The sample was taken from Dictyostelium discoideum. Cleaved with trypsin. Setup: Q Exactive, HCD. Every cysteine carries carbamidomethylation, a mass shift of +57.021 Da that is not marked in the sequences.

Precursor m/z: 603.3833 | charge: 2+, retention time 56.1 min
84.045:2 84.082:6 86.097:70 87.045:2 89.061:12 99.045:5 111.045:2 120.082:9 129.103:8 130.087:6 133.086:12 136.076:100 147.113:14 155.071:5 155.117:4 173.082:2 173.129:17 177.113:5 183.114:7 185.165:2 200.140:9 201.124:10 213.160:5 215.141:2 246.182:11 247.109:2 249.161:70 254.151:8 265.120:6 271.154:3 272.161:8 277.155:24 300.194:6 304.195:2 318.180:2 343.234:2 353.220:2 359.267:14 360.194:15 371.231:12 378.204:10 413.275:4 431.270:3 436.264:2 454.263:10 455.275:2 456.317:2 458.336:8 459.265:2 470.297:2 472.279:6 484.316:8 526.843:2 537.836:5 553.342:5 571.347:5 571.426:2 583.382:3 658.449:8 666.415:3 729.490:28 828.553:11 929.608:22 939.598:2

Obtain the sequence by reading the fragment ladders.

The precursor at m/z 603.3833 with charge 2+ has a neutral mass of 1204.752 Da.

y series read C-terminus first; origin at water plus a proton (19.018):
y1 147.113: +128.095 = K
y2 246.182: +99.069 = V
y3 359.267: +113.085 = L/I
y4 458.336: +99.069 = V
y6 658.449: +200.113 = a gap, perhaps L/I + S, or T + V
y7 729.490: +71.041 = A
y8 828.553: +99.063 = V
y9 929.608: +101.055 = T
From: last y ion; to: whole peptide (MH+); difference: 276.15 = a gap, perhaps L/I + Y

We read the b series from the N-terminus, starting from a proton (1.007):
b2 277.155: +276.148 = a gap, perhaps L/I + Y
b3 378.204: +101.049 = T

These steps get as far as <276.148>TVA<200.113>VLVK, leaving the gaps open. Mass does not tell L from I, so L stands for either.

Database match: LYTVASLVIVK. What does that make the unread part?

- LY: calculated 276.147, observed 276.148
- SL: calculated 200.116, observed 200.113
Calculated mass 1204.743 Da; observed 1204.752 Da.

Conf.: 0.99
Marked peaks: 84.082 = Imm-K-NH3, 86.097 = Imm-L/I, 129.103 = y1-H2O, 130.087 = y1-NH3, 136.076 = Imm-Y, 147.113 = y1, 173.129 = internal TV-CO, 183.114 = internal TV-H2O, 185.165 = internal LV-CO, 201.124 = internal TV, 213.160 = internal LV, 246.182 = y2, 247.109 = internal YT-H2O, 249.161 = a2, 254.151 = internal TVA-H2O, 265.120 = internal YT, 272.161 = internal TVA, 277.155 = b2, 300.194 = internal SLV, 359.267 = y3, 360.194 = b3-H2O, 371.231 = internal VASL, 378.204 = b3, 413.275 = internal SLVI, 458.336 = y4, 459.265 = b4-H2O, 537.836 = y10-H2O^2+, 658.449 = y6, 729.490 = y7, 828.553 = y8, 929.608 = y9